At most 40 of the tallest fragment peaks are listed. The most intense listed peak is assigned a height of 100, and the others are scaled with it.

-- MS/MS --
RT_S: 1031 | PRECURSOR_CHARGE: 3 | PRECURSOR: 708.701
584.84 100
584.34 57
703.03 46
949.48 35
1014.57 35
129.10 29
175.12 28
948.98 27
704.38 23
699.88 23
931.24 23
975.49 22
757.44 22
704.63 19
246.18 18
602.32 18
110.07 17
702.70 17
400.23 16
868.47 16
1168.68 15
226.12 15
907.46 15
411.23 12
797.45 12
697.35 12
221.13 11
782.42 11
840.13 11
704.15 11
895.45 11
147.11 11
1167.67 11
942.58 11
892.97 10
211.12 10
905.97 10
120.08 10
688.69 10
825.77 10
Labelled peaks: 110.07 immonium H | 120.08 immonium F | 175.12 y1 | 211.12 b2-17 | 400.23 b8^2 | 702.70 prec-18^3 | 703.03 prec-17^3 | 782.42 b8-17 | 895.45 y8 | 948.98 y18^2 | 949.48 y18^2 isotope | 975.49 b19^2
Likeliest peptide: ARSGGTIRPGFEGGQMPLHR (60%)

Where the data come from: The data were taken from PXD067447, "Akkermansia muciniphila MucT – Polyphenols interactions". The specimen is from Akkermansia muciniphila ATCC BAA-835. Sample details: strain: MucT (ATCC BAA-835); material: cells; medium: basal medium; treatment: vehicle control; time: 21 h. The digestion used trypsin. Acquisition: HCD on Orbitrap Exploris 480.